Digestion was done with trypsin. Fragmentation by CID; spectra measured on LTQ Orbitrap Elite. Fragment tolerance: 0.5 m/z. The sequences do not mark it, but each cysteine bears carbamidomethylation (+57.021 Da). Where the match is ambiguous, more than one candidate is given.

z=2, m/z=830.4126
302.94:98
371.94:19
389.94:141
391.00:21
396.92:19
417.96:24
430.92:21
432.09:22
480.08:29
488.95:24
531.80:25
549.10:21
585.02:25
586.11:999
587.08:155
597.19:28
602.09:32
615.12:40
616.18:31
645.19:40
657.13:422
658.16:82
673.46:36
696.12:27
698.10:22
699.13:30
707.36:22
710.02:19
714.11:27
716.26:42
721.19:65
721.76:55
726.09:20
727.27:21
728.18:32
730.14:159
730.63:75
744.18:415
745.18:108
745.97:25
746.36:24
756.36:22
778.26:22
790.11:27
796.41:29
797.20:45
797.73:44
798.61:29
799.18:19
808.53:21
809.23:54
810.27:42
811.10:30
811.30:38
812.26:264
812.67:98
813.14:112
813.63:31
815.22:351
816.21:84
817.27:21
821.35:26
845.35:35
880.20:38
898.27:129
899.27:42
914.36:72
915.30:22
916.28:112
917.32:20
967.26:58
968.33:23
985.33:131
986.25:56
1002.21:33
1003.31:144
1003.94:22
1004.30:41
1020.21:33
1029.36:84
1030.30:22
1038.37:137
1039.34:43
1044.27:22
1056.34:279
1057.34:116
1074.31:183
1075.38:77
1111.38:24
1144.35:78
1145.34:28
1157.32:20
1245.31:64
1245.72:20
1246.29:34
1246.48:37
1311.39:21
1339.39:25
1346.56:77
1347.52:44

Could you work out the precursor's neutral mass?
The calculation (m/z − 1.00728) × 2 returns 1658.811 Da.

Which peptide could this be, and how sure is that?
{"TVLTTDDVASAPADQR": 0.99}

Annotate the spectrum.
302.94 → y2
417.96 → y3
586.11 → y5
587.08 → y5 isotope
657.13 → y6
658.16 → y6 isotope
727.27 → y7-17
728.18 → b7-18
730.14 → y14^2+
744.18 → y7
745.18 → y7 isotope
797.20 → y8-18
815.22 → y8
816.21 → y8 isotope
845.35 → b8
898.27 → b9-18
899.27 → b9-18 isotope
914.36 → y9
915.30 → y9 isotope
916.28 → b9
917.32 → b9 isotope
985.33 → b10-18
986.25 → b10-18 isotope
1003.31 → b10
1029.36 → y10
1030.30 → y10 isotope
1056.34 → b11-18
1057.34 → b11-18 isotope
1074.31 → b11
1075.38 → b11 isotope
1144.35 → y11
1145.34 → y11 isotope
1245.31 → y12
1339.39 → b14-18